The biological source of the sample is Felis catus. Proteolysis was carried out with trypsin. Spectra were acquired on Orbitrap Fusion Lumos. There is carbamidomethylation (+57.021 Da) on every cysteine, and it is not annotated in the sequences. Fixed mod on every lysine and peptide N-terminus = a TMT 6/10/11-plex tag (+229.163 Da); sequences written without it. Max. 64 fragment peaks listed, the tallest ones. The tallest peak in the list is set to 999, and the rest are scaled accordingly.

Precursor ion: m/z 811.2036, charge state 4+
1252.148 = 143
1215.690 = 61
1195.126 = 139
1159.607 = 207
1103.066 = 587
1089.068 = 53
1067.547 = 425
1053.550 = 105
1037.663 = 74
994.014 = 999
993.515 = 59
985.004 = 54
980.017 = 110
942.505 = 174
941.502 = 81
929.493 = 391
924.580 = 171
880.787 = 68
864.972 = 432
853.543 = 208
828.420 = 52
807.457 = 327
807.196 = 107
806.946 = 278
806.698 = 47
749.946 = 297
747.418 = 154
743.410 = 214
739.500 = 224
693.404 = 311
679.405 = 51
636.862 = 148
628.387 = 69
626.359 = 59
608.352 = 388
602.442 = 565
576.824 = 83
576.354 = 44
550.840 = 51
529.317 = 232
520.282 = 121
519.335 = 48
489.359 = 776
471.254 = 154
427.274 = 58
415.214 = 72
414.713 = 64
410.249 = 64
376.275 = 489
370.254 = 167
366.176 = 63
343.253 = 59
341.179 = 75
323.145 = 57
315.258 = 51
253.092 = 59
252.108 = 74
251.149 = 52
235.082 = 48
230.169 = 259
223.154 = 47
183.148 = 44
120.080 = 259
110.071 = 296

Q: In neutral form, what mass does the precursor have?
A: 3240.785 Da, the result of (m/z minus 1.00728) times 4.

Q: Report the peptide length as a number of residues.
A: Length: 23 residues.

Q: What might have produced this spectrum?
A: LADVDKDGLLDDEEFALANHLIK
ID confidence: secure

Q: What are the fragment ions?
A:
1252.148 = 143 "b19++"
1215.690 = 61 "b7"
1195.126 = 139 "b18++"
1159.607 = 207 "b17++"
1103.066 = 587 "b16++"
1089.068 = 53 "?"
1067.547 = 425 "b15++"
1053.550 = 105 "?"
1037.663 = 74 "y7"
994.014 = 999 "b14++"
993.515 = 59 "?"
985.004 = 54 "b14-H2O++"
980.017 = 110 "?"
942.505 = 174 "?"
941.502 = 81 "?"
929.493 = 391 "b13++"
924.580 = 171 "y6"
880.787 = 68 "b20+++"
864.972 = 432 "b12++"
853.543 = 208 "y5"
828.420 = 52 "?"
807.457 = 327 "b11++"
807.196 = 107 "prec-NH3++++ M+1"
806.946 = 278 "prec-NH3++++"
806.698 = 47 "prec-H2O++++"
749.946 = 297 "b10++"
747.418 = 154 "?"
743.410 = 214 "b5"
739.500 = 224 "y4"
693.404 = 311 "b9++"
679.405 = 51 "?"
636.862 = 148 "b8++"
628.387 = 69 "b4"
626.359 = 59 "?"
608.352 = 388 "b7++"
602.442 = 565 "y3"
576.824 = 83 "?"
576.354 = 44 "?"
550.840 = 51 "b6++"
529.317 = 232 "b3"
520.282 = 121 "?"
519.335 = 48 "y7++"
489.359 = 776 "y2"
471.254 = 154 "?"
427.274 = 58 "y5++"
415.214 = 72 "?"
414.713 = 64 "?"
410.249 = 64 "?"
376.275 = 489 "y1"
370.254 = 167 "y4++"
366.176 = 63 "?"
343.253 = 59 "b1"
341.179 = 75 "?"
323.145 = 57 "int ANH"
315.258 = 51 "a1"
253.092 = 59 "?"
252.108 = 74 "int NH"
251.149 = 52 "int HL"
235.082 = 48 "?"
230.169 = 259 "intact tag"
223.154 = 47 "int HL-CO"
183.148 = 44 "?"
120.080 = 259 "immonium F"
110.071 = 296 "immonium H"

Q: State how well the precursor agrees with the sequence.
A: The error is +0.1 ppm relative to the theoretical m/z of 811.2035.

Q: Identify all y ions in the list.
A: y1, y2, y3, y4, y5, y6 and y7.

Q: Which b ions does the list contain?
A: b1, b3, b4, b5, b6, b7, b8, b9, b10, b11, b12, b13, b14, b15, b16, b17, b18, b19 and b20.

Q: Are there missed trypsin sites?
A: Yes, 1: after K6.